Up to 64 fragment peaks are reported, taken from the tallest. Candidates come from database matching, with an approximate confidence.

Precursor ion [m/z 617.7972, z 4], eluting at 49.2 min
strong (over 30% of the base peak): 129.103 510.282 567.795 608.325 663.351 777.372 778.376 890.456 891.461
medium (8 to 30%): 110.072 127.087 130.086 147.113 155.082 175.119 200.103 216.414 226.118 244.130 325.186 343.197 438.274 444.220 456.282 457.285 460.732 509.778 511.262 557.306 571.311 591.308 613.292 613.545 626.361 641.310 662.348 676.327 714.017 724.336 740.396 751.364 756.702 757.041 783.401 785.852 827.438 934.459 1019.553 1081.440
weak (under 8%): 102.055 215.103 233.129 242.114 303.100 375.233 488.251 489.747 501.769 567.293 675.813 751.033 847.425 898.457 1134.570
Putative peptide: RSEALPEHTPYC[+57.0215]EASNPRPEK
P(correct): 99%
Modifications: carbamidomethylation on C12; Backbone bonds with an ion: 12 of 20; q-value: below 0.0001; Protein match: Centrosomal protein of 170 kDa protein B (CEP170B, Q9Y4F5); Location: 130-150; Species: Homo sapiens; Measured neutral mass: 2467.160 Da
Ions assigned: 102.055 -> immonium E; 110.072 -> immonium H; 129.103 -> y1-18; 130.086 -> y1-17; 147.113 -> y1; 444.220 -> b4; 460.732 -> b8^2; 511.262 -> b9^2; 557.306 -> b5; 613.292 -> precursor-18^4; 613.545 -> precursor-17^4; 626.361 -> y5; 641.310 -> b11^2; 675.813 -> y11^2; 724.336 -> y12^2; 740.396 -> y6; 783.401 -> b7; 785.852 -> b13^2; 827.438 -> y7

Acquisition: The specimen is from Homo sapiens. Recorded for this sample: material: brain tissue; clinical group: idiopathic Parkinson's disease. Proteolysis was carried out with trypsin. Acquisition: HCD on Q Exactive HF.